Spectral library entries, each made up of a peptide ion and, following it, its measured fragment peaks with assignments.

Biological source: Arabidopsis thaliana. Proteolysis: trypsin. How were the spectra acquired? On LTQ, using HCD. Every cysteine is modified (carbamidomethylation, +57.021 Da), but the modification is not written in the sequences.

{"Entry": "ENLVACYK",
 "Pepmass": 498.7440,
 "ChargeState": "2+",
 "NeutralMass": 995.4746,
 "moz": [101.071,102.055,110.071,120.081,129.066,129.102,130.086,133.043,133.060,136.075,143.118,147.112,157.133,166.061,166.085,171.077,171.112,173.128,175.119,181.060,182.081,183.149,185.164,187.107,189.087,197.127,198.087,199.071,199.180,200.139,201.123,204.134,209.055,209.140,211.144,213.159,215.138,216.097,220.108,225.158,226.082,226.118,226.154,227.176,228.135,232.075,232.112,232.139,235.143,237.135,239.101,243.145,244.093,244.165,251.149,262.138,263.138,270.180,272.172,294.144,304.128,310.175,311.172,326.177,331.141,334.138,339.165,341.221,350.217,357.175,369.199,375.228,386.234,393.212,401.111,406.241,411.223,438.236,448.253,449.288,470.204,476.275,486.302,541.242,563.302,587.349,640.311,665.363,682.388,694.352,700.435,708.337,726.364,738.377,753.394,771.460,772.320,793.421,825.433,896.471],
 "h": [12,14,27,32,9,100,16,11,11,46,53,33,6,15,8,6,62,19,26,7,5,7,22,5,5,8,6,13,16,6,9,6,7,7,7,9,7,12,10,7,24,10,7,7,5,15,11,5,12,31,6,6,29,23,7,14,8,7,5,14,5,29,22,5,8,7,22,5,24,7,9,7,5,27,6,5,6,5,5,11,22,6,7,75,21,25,36,9,6,5,8,8,31,5,12,21,5,8,24,14],
 "label": ["","a1","","","","y1-H2O","y1-NH3","C(cam) immonium","","Y immonium","","y1","","","","","","","","","","","","","","","","","","","","","","","","","","a2","","","b2-H2O","","","","","","","","","","","","b2","","","","","","","","","y2","","","internal VAC","","b3-H2O","","","b3","","","","","","","","b4-H2O","","","y3","","","y4","","","y5","","","","","","","","y6","","","","",""]}
ID confidence: 0.99

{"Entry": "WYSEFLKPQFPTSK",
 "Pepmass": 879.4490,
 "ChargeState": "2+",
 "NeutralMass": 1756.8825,
 "moz": [101.071,110.071,120.081,129.102,130.065,130.086,133.042,136.075,147.101,147.112,156.076,159.091,173.128,175.118,179.048,187.107,201.123,217.080,218.149,226.117,228.133,230.113,233.164,234.145,250.120,261.159,263.137,267.149,278.116,282.180,295.142,300.192,305.127,322.154,330.180,333.122,348.191,350.148,364.149,366.129,373.184,402.235,414.233,418.203,419.265,422.239,432.244,437.181,447.254,463.233,474.254,477.242,481.286,501.279,519.240,527.210,551.277,566.227,566.336,579.310,622.315,624.380,640.294,648.810,665.343,704.875,709.437,713.296,723.363,766.358,780.385,781.357,786.408,794.489,804.423,845.410,851.437,862.410,870.422,870.933,881.431,932.523,977.498,985.505,992.468,1009.494,1045.609,1046.592,1110.534,1149.549,1167.560,1192.673,1296.611,1314.629,1321.714,1326.654,1408.742,1409.752,1410.737,1461.687],
 "h": [8,13,46,42,15,14,8,50,14,22,16,52,9,12,28,16,16,10,11,15,10,9,12,27,10,18,13,17,8,69,18,19,30,89,8,9,20,25,30,25,9,10,11,8,11,25,71,12,10,11,10,16,8,8,8,9,15,8,11,22,13,8,9,8,8,25,29,8,10,11,43,8,23,61,100,10,11,15,9,20,36,30,8,8,10,16,17,11,23,13,78,16,11,52,8,9,24,24,8,23],
 "label": ["Q immonium","","F immonium","y1-H2O","","y1-NH3","","Y immonium","","y1","","W immonium","","","","","","","","","","","","y2","","","","","","","","","","a2","","","","b2","internal SEF","","internal PQF","","y4-H2O","","","","y4","b3","","","","","","internal KPQF","","internal YSEF","","b4","","y5","","","","","","y12(2+)","","b5","","","","","y13(2+)","","y7","","","","","p-NH3(2+)","","y8","","","","","y9","","","","","y10","","","y11","b10","y12","y12+i","",""]}
ID confidence: 0.99

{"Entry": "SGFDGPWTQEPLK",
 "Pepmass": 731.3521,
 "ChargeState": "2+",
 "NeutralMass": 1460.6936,
 "moz": [101.071,110.071,117.066,120.081,129.102,130.065,130.086,133.043,136.075,143.118,145.061,147.101,147.113,155.081,159.091,171.113,175.119,177.102,183.149,185.164,187.144,199.179,200.139,201.123,205.097,207.112,209.139,211.144,213.159,215.102,215.139,217.117,219.081,228.134,230.113,235.107,235.144,237.135,242.151,244.165,247.108,260.196,263.103,263.140,270.179,284.139,288.202,289.156,292.129,300.154,306.159,320.123,332.163,334.175,357.249,361.148,389.139,391.196,403.240,407.154,417.252,446.171,446.226,468.282,486.293,488.327,499.768,528.286,597.327,614.361,617.316,631.324,642.284,713.362,715.407,716.402,758.408,759.389,760.376,799.407,802.473,872.468,873.469,891.437,901.477,902.496,958.568,971.538,978.469,998.527,1016.519,1035.494,1055.550,1072.592,1087.556,1142.674,1150.517,1170.576,1235.657,1249.583],
 "h": [10,7,3,100,11,4,7,4,38,8,8,4,19,4,10,11,13,6,5,6,28,3,21,5,4,3,4,5,4,3,28,7,5,10,4,5,7,3,4,11,5,4,12,8,3,3,4,3,13,5,14,9,5,12,33,4,4,5,3,11,5,3,3,7,9,4,11,3,4,8,13,7,5,3,18,6,3,10,8,4,7,3,3,27,8,4,4,3,4,23,4,11,23,4,4,3,13,14,5,8],
 "label": ["Q immonium","","a2","F immonium","y1-H2O","","y1-NH3","","","","b2","","y1","","W immonium","","","","","","","","","","","","","","","","","","","","","","","","","","","y2","","","","","","","b3","","","internal GFD","","","y3","","","","","b4","","b5-H2O","","y4-H2O","y4","","y8(2+)","","y5-NH3","","","","internal PWTQE","","","","","","","","","","","","y7","","","","","y8","","","y9","","","","","y10","",""]}
ID confidence: 0.99